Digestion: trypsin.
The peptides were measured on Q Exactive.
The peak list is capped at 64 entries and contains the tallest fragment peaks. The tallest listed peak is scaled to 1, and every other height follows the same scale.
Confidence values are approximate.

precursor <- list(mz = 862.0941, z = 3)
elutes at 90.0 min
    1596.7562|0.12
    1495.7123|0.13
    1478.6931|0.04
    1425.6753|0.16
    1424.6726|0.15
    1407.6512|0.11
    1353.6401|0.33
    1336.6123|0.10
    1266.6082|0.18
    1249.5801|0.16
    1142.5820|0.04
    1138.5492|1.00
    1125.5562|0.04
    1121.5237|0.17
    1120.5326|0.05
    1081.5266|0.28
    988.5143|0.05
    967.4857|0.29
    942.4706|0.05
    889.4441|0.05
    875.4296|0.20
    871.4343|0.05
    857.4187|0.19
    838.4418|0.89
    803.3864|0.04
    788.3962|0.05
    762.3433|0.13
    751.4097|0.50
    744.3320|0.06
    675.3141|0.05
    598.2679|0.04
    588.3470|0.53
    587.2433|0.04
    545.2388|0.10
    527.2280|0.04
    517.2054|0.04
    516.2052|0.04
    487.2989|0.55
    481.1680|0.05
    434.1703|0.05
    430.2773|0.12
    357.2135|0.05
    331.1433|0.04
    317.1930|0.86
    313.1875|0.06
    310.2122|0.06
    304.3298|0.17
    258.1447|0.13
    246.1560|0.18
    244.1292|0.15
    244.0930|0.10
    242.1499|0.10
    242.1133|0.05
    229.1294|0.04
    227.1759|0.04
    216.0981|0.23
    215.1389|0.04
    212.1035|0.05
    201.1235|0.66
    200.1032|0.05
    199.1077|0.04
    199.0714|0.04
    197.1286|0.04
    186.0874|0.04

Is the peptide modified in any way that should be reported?
No, none.

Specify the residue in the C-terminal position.
R (arginine).

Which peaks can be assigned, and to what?
186.0874 [int(QG)] | 197.1286 [int(LT-H2O)] | 200.1032 [int(AQ)] | 201.1235 [b(2)+] | 215.1389 [int(LT)] | 216.0981 [int(SQ)] | 227.1759 [int(LL)] | 229.1294 [y(2)-NH3+] | 242.1499 [int(QL)] | 244.0930 [int(NE)] | 244.1292 [int(VGS)] | 246.1560 [y(2)+] | 258.1447 [b(3)+] | 313.1875 [int(AQL)] | 317.1930 [y(3)+] | 331.1433 [int(MAQ)] | 357.2135 [int(LTAA)] | 430.2773 [y(4)+] | 487.2989 [y(5)+] | 545.2388 [b(6)-H2O+] | 588.3470 [y(6)+] | 744.3320 [b(8)-H2O+] | 751.4097 [y(7)+] | 762.3433 [b(8)+] | 838.4418 [y(8)+] | 857.4187 [b(9)-H2O+] | 875.4296 [b(9)+] | 967.4857 [y(9)+] | 988.5143 [b(10)+] | 1081.5266 [y(10)+] | 1121.5237 [y(11)-NH3+] | 1138.5492 [y(11)+] | 1142.5820 [b(12)-H2O+] | 1249.5801 [y(12)-NH3+] | 1266.6082 [y(12)+] | 1336.6123 [y(13)-NH3+] | 1353.6401 [y(13)+] | 1407.6512 [y(14)-NH3+] | 1424.6726 [y(14)+] | 1425.6753 [y(14)+ M+1] | 1478.6931 [y(15)-NH3+] | 1495.7123 [y(15)+] | 1596.7562 [y(16)+]

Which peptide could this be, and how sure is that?
* TVGSSMAQLLTAASQGNESYTGIAAR: 99%